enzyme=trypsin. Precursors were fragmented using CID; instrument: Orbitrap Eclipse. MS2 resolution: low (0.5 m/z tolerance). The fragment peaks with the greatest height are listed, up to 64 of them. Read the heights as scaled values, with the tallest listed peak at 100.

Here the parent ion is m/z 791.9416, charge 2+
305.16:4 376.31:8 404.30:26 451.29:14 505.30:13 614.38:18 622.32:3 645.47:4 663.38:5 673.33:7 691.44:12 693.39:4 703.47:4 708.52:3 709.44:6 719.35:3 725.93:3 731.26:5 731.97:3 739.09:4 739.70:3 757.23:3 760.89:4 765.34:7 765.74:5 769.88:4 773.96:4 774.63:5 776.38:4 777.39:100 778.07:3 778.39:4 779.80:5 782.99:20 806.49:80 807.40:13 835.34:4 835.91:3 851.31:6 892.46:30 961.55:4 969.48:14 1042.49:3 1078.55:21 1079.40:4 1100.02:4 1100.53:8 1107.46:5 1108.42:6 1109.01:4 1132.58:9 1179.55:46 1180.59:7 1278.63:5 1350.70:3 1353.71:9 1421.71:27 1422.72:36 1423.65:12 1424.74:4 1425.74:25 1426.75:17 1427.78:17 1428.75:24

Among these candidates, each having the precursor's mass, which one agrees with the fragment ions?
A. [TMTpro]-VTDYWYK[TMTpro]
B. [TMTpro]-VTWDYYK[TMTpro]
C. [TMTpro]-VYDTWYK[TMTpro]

B fits best.

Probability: 0.99
Assignments:
- y1+, 451.29
- y2+, 614.38
- y3+, 777.39
- y4+, 892.46
- y5+, 1078.55
- y6+, 1179.55
- b1+, 404.30
- b2+, 505.30
- b3+, 691.44
- b4+, 806.49
- b5+, 969.48
- b6+, 1132.58
- b3-H2O+, 673.33
- a1+, 376.31
- a3+, 663.38
- precursor-H2O++, 782.99
- b4+ isotope, 807.40
- y5+ isotope, 1079.40
- y6+ isotope, 1180.59